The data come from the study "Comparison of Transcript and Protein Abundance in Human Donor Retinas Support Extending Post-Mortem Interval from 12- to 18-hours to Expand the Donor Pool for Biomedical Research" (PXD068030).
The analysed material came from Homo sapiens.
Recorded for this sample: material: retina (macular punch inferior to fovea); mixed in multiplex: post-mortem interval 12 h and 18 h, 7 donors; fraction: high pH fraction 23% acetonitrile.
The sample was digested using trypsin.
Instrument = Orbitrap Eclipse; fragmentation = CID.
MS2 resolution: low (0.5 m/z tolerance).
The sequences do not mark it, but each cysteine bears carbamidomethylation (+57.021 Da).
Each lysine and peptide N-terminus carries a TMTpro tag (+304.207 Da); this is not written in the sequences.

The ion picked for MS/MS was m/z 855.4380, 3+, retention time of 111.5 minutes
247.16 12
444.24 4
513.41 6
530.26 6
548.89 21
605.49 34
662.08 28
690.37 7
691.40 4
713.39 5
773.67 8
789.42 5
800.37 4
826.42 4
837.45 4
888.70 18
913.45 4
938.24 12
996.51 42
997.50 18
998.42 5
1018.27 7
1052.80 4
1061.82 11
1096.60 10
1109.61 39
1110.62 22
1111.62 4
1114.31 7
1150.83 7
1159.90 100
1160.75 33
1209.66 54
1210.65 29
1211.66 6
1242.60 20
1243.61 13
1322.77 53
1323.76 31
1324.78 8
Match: FSLDEEAILPDQIVCSPVPM (confidence 90%)
PTMs: only the fixed ones; Formula: C108[13C]7H183N23[15N]2O36S2; Error: +1.8 ppm; Bond coverage: 8 of 19; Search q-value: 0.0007; From protein: 5'-3' exoribonuclease 2 (XRN2, Q9H0D6); Measured neutral mass: 2563.292 Da; Order not shown by the fragments: F1-A7, P10-I13, P17-V18, P19-M20
Fragment matches:
247.16  y2
530.26  y5
548.89  b7²⁺
605.49  b8²⁺
662.08  b9²⁺
690.37  y6
691.40  y6 13C
789.42  y7
888.70  b13²⁺
938.24  b14²⁺
1018.27  b15²⁺
1052.80  b16-H2O²⁺
1061.82  b16²⁺
1096.60  b7
1150.83  b18-H2O²⁺
1159.90  b18²⁺
1209.66  b8
1210.65  b8 13C
1242.60  y11
1243.61  y11 13C
1322.77  b9
1323.76  b9 13C